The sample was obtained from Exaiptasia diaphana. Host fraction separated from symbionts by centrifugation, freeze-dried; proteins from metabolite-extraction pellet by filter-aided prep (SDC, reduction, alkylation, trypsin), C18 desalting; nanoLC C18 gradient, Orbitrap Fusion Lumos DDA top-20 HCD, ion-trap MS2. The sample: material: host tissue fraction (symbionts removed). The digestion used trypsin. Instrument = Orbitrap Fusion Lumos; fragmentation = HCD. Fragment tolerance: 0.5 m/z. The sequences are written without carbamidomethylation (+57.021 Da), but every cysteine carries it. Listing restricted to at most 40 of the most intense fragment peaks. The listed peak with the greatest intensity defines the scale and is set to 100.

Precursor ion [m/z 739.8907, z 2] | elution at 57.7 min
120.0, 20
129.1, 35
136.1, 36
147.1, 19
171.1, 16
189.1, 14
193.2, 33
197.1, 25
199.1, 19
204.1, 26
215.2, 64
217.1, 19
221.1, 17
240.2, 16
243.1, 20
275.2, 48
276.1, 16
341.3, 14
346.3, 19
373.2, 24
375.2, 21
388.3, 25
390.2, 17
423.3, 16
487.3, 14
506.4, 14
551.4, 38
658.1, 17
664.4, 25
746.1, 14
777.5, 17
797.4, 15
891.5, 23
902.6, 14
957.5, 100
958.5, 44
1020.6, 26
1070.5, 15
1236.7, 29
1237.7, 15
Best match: ELSEENLLYIAGK
Match confidence: 99%
Molecular formula: C66H107N15O23
Calculated mass: 1477.7664 Da
Explained intensity: 46%
Bonds covered: 10 of 12
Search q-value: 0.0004
Precursor neutral mass: 1477.767 Da
Interpreted peaks:
- 215.2: a2
- 275.2: y3
- 551.4: y5
- 136.1: Imm-Y
- 129.1: y1-H2O
- 1236.7: y11
- 204.1: y2
- 1020.6: y9
- 388.3: y4
- 664.4: y6
- 891.5: y8
- 243.1: b2
- 147.1: y1
- 777.5: y7
- 797.4: b7-H2O
- 1237.7: y11 isotope